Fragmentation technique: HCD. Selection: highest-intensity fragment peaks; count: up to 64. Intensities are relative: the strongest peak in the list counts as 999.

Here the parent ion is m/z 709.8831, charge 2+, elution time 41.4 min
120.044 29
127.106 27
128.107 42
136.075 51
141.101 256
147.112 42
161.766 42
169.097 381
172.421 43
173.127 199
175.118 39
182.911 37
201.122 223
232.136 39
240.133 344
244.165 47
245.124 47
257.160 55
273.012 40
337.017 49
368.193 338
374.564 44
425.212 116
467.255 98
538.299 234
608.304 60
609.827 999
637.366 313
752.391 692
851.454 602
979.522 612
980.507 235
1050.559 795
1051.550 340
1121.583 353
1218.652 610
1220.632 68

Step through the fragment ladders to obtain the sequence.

Precursor neutral mass is 1417.752 Da (m/z 709.8831, charge state 2+).

y series | from C-terminus | start H2O + H+ (19.018):
y1 175.118: +156.100 = R
y3 425.212: +250.094 = a gap consistent with S + Y
y4 538.299: +113.087 = L/I
y5 637.366: +99.067 = V
y6 752.391: +115.025 = D
y7 851.454: +99.063 = V
y8 979.522: +128.068 = Q
y9 1050.559: +71.037 = A
y10 1121.583: +71.024 = A
y11 1218.652: +97.069 = P
Mass difference, last y ion to MH+: 200.11 = a gap consistent with L/I + S, or T + V

Result: <200.11>PAAQVDVL<250.094>R, incomplete where a mass is shown. I and L are not distinguished.

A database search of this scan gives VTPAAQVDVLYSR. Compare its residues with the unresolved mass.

VT weighs 200.116, for the gap of 200.11.
YS weighs 250.095, for the gap of 250.094.
The peptide's calculated mass is 1417.757 Da.

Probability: 0.99
Assigned peaks: 136.075 [Imm-Y], 141.101 [internal PA-CO], 169.097 [internal PA], 173.127 [a2], 175.118 [y1], 201.122 [b2], 240.133 [internal PAA], 245.124 [y2-NH3], 368.193 [y6-NH3(2+)], 425.212 [y3], 538.299 [y4], 609.827 [y11(2+)], 637.366 [y5], 752.391 [y6], 851.454 [y7], 979.522 [y8], 1050.559 [y9], 1121.583 [y10], 1218.652 [y11]